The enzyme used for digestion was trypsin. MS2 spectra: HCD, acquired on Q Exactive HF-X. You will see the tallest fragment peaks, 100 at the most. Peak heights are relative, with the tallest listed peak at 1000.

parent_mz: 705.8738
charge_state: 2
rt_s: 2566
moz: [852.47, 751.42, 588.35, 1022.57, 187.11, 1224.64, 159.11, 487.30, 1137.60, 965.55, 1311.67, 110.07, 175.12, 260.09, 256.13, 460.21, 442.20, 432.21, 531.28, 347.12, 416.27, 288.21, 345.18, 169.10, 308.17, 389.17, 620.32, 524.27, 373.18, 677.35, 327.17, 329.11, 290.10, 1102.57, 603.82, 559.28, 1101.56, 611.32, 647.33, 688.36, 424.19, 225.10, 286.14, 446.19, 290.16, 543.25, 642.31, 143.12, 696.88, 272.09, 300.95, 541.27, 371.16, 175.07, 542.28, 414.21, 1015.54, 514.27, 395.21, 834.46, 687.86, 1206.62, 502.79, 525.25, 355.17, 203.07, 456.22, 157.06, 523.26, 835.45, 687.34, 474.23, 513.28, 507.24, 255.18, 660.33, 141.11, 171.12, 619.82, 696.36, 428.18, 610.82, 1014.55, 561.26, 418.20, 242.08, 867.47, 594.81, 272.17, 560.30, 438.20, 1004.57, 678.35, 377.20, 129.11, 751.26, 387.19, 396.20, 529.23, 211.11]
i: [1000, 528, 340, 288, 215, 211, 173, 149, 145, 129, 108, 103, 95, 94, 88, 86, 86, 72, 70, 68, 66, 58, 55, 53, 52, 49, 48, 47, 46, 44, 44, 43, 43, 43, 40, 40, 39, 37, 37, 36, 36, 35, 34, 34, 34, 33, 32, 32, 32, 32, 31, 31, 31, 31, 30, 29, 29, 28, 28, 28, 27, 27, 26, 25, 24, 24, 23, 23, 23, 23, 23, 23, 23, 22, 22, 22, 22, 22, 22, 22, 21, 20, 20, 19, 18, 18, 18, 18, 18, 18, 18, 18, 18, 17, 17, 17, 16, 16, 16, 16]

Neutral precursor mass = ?
(m/z − 1.00728) × 2 = 1409.733 Da.

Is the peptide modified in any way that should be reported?
None.

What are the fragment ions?
175.12: y1 | 288.21: y2 | 416.27: y3 | 487.30: y4 | 588.35: y5 | 751.42: y6 | 852.47: y7 | 965.55: y8 | 1022.57: y9 | 1137.60: y10 | 1224.64: y11 | 1311.67: y12 | 187.11: b2 | 389.17: b4 | 446.19: b5 | 559.28: b6 | 660.33: b7 | 834.46: y7-H2O | 1004.57: y9-H2O | 502.79: y9-H2O^2 | 560.30: y10-H2O^2 | 1206.62: y11-H2O | 603.82: y11-H2O^2 | 647.33: y12-H2O^2 | 169.10: b2-H2O | 256.13: b3-H2O | 371.16: b4-H2O | 428.18: b5-H2O | 541.27: b6-H2O | 642.31: b7-H2O | 159.11: a2 | 418.20: a5 | 531.28: a6 | 143.12: internal GL-CO | 157.06: internal SS-H2O | 171.12: internal GL | 175.07: internal SS | 260.09: internal SDG | 272.09: internal SSD-H2O | 272.17: internal GLT | 286.14: internal DGL | 290.10: internal SSD | 347.12: internal SSDG | 373.18: internal SDGL | 387.19: internal DGLT

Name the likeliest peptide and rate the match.
VSSDGLTYTAQLR
Probability: 99%

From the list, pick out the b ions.
b2, b4, b5, b6 and b7.